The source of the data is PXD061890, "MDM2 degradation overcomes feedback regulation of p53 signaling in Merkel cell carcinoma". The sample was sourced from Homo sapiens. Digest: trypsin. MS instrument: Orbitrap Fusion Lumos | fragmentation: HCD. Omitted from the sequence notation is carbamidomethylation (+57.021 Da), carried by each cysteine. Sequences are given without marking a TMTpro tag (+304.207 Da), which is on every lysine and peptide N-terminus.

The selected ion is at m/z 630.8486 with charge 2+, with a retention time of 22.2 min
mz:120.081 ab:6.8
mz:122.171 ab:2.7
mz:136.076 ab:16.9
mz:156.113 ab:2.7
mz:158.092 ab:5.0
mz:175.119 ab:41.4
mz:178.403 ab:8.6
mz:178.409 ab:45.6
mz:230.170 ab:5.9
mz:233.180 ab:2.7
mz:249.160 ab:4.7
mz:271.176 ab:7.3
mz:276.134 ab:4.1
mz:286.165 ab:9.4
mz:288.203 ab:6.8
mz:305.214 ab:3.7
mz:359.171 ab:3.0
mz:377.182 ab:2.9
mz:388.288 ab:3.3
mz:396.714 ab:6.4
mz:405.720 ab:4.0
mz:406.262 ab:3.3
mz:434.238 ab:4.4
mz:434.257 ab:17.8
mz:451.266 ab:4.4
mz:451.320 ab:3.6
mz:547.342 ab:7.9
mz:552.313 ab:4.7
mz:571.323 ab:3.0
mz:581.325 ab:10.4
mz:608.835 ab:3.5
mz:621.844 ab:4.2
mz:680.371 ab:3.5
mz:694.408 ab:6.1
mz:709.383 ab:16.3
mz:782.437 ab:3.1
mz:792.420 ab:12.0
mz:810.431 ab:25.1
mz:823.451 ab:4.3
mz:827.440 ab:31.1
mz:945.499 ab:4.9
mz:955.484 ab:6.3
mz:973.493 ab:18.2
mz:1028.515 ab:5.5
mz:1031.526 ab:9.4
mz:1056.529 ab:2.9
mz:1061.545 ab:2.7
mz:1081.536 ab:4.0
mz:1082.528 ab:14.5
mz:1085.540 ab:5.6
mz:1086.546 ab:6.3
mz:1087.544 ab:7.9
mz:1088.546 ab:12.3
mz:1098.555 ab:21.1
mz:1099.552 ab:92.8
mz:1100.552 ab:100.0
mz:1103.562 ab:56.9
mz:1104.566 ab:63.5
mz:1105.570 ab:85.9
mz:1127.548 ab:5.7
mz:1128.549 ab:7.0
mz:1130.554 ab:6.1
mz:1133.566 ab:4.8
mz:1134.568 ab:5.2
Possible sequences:
- EFQTYIR | secure
Modifications: only the fixed ones | Molecular formula: C52[13C]7H90N12[15N]2O16 | Theoretical neutral mass: 1259.6835 Da | Protein match: AP-3 complex subunit beta-2 (AP3B2, Q13367) | Location: 413-419 | Organism: Homo sapiens | Stretches of unproven order: none
Marked peaks:
y1 175.119
y2 288.203
y3 451.266
y4 552.313
y5 680.371
y6 827.440
b1 434.257
b2 581.325
b3 709.383
b4 810.431
b5 973.493
y1-NH3 158.092
y2-NH3 271.176
y3-NH3 434.238
b4-H2O 792.420
b5-H2O 955.484
a1 406.262
a4 782.437
a5 945.499
p-H2O++ 621.844
internal FQT-H2O 359.171
internal FQT 377.182
imm F 120.081
imm Y 136.076
whole tag 305.214